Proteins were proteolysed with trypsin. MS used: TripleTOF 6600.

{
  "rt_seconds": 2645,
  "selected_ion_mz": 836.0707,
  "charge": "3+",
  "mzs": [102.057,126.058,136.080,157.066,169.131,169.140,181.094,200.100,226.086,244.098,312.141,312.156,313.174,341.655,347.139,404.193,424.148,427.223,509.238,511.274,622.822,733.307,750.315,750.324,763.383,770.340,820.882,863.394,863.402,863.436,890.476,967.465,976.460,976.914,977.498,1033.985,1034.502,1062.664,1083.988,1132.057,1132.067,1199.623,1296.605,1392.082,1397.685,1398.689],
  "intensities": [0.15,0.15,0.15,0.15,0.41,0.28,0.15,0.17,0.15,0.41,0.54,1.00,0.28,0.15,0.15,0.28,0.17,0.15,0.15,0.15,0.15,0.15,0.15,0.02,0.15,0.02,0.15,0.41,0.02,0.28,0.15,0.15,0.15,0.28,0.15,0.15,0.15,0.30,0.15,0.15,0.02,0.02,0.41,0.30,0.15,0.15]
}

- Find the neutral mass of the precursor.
  Applying (m/z − 1.00728) × 3 yields 2505.190 Da.

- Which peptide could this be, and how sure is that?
  ENPVDPTLDKTYAAQLQSMC(+57.02)PK (prob. 0.99)

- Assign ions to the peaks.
  y3+ at 404.193; y6+ at 750.324; y7+ at 863.402; y11+ at 1296.605; y12+ at 1397.685; y13++ at 763.383; y14++ at 820.882; y17++ at 976.460; y18++ at 1033.985; b2+ at 244.098; b20++ at 1132.057; y6-NH3+ at 733.307; y17-H2O++ at 967.465; b2-H2O+ at 226.086; b18-H2O++ at 977.498; a1+ at 102.057; internal-PVD at 312.156; internal-QSM at 347.139; internal-DPTL at 427.223; y18++ isotope at 1034.502; y12+ isotope at 1398.689

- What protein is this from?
  Peroxidase (VitviT2T_010913, A0ABY9C964), residues 219 to 240; it is shared, with other genes numbering 1.

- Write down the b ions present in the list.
  b2 and b20.

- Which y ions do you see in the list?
  y3, y6, y7, y11, y12, y13, y14, y17 and y18.